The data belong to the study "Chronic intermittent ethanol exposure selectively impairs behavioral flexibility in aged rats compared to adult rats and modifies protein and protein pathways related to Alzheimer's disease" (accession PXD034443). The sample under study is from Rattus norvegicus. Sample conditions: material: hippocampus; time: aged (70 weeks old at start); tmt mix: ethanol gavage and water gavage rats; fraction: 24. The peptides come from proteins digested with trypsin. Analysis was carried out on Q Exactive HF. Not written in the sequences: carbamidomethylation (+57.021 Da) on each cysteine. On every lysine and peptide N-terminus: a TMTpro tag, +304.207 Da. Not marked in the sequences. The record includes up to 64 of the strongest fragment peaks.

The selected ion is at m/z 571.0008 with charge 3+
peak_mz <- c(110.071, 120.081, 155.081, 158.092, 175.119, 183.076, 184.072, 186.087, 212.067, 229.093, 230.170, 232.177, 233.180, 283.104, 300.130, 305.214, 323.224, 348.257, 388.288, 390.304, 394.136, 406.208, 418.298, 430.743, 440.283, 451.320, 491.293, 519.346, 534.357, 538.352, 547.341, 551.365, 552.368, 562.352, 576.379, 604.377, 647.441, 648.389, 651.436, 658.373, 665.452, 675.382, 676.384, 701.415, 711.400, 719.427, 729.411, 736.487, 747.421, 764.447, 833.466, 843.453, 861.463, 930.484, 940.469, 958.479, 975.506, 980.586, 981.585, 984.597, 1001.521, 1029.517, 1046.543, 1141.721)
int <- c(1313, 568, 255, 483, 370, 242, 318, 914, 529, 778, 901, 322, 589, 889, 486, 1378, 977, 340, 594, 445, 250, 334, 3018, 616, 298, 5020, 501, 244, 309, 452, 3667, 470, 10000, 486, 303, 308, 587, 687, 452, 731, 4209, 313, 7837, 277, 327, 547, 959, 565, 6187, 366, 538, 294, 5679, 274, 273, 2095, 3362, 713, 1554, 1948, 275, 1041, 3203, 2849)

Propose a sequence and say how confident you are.
- LEEANNALTK: 0.99

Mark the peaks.
internal AN-CO at 158.092 | internal AN at 186.087 | internal NN at 229.093 | internal ANN at 300.130 | intact tag at 305.214 | a1 at 390.304 | b1 at 418.298 | y1 at 451.320 | a2 at 519.346 | y2-H2O at 534.357 | b2 at 547.341 | y2 at 552.368 | y3-H2O at 647.441 | a3 at 648.389 | b3-H2O at 658.373 | y3 at 665.452 | b3 at 676.384 | a4 at 719.427 | b4-H2O at 729.411 | y4 at 736.487 | b4 at 747.421 | a5 at 833.466 | b5-H2O at 843.453 | b5 at 861.463 | b6-NH3 at 958.479 | b6 at 975.506 | b7-NH3 at 1029.517 | b7 at 1046.543

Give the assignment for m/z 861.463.
The signal at m/z 861.463 is annotated b5: the first 5 residues (LEEAN), charge 1+.

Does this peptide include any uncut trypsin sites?
None were missed.

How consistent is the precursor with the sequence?
A theoretical m/z of 571.0009 puts the error at -0.2 ppm.